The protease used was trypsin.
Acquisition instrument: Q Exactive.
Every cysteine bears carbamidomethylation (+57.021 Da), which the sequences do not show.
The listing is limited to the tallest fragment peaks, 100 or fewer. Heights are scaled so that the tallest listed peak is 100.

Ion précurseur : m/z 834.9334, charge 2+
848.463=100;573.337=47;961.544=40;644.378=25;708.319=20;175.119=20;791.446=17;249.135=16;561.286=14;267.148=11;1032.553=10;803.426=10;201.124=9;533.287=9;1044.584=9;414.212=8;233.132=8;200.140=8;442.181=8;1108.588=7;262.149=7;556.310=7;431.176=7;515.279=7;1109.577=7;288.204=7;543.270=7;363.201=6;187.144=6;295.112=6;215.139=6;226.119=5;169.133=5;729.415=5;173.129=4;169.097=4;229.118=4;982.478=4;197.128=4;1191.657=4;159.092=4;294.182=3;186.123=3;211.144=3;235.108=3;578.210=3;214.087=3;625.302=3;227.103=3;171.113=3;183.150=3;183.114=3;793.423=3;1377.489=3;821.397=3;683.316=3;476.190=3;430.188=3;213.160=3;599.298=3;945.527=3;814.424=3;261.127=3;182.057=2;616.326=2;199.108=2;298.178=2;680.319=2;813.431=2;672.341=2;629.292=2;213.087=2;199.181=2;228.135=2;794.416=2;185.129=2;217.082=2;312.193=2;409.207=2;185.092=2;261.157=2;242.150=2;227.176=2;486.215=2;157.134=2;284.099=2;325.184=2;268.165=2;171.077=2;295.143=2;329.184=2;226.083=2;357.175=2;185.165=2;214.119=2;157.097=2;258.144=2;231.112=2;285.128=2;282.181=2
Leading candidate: LH[+15.9949]FFM[+15.9949]IGFAPLTSR
Estimated confidence: more likely than not, 75%
Measured neutral mass: 1667.852 Da
Labelled peaks: 848.463 = y8, 573.337 = y5, 961.544 = y9, 644.378 = y6, 708.319 = b5, 175.119 = y1, 791.446 = y7, 249.135 = b2-H2O, 561.286 = b4, 267.148 = b2, 533.287 = a4, 1044.584 = y10-CH4SO, 414.212 = b3, 233.132 = int(M[+15.9949]I-CO), 442.181 = int(FFM[+15.9949]), 1108.588 = y10, 262.149 = y2, 556.310 = y5-NH3, 543.270 = b4-H2O, 363.201 = y3, 187.144 = int(LT-CO), 295.112 = int(FM[+15.9949]), 215.139 = int(LT), 169.097 = int(AP), 197.128 = int(LT-H2O), 1191.657 = y11-CH4SO, 294.182 = int(PLT-H2O), 211.144 = int(PL), 171.113 = int(IG), 183.150 = int(PL-CO), 821.397 = b6, 814.424 = b7-CH4SO, 261.127 = int(M[+15.9949]I), 312.193 = int(PLT), 295.143 = int(FF), 282.181 = int(APL)